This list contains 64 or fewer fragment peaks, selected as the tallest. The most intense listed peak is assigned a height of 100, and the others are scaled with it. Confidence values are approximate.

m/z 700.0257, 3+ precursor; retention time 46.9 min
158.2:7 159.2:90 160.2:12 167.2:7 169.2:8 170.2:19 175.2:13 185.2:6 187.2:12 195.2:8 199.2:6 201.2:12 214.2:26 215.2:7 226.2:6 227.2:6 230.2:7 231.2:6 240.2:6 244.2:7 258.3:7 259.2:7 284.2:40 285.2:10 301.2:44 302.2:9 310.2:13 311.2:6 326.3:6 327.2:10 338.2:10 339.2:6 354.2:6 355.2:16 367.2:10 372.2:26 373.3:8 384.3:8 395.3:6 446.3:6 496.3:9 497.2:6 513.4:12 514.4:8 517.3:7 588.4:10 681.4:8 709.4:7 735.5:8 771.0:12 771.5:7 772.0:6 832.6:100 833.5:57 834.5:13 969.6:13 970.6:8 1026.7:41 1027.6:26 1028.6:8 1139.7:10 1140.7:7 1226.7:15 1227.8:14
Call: WNAWGGSLSIGHPFAATGIR
Estimated confidence: 99%
Modifications: none
Molecular formula: C97H140N28O25
Precursor mass error: +0.4 ppm
Share of listed intensity explained: 64%
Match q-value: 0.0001
Taxon: Apis mellifera
Precursor neutral mass: 2097.055 Da
Order not shown by the fragments: W1-N2, G5-L8, T17-I19
Annotation: [(832.6, "y8"), (159.2, "immonium W"), (833.5, "y8 M+1"), (301.2, "b2"), (1026.7, "y10"), (284.2, "b2-NH3"), (1027.6, "y10 M+1"), (372.2, "b3"), (355.2, "b3-NH3"), (1226.7, "y12"), (1227.8, "y12 M+1"), (175.2, "y1"), (969.6, "y9"), (771.0, "y16++"), (1139.7, "y11"), (327.2, "y3-H2O"), (588.4, "y6"), (970.6, "y9 M+1"), (735.5, "y7"), (373.3, "b3 M+1"), (259.2, "y5++"), (158.2, "y1-NH3"), (517.3, "y5"), (1140.7, "y11 M+1"), (446.3, "y4"), (354.2, "b3-H2O")]

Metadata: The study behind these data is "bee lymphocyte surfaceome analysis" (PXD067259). In terms of species, the sample is from Apis mellifera. Sample details: material: hemocytes; extract: cell-surface tryptic shaving peptides. Peptides were produced with trypsin as the protease. The instrument in this experiment was Orbitrap Exploris 240; ions were fragmented by HCD. Low-resolution MS/MS; allow 0.5 m/z on fragment masses.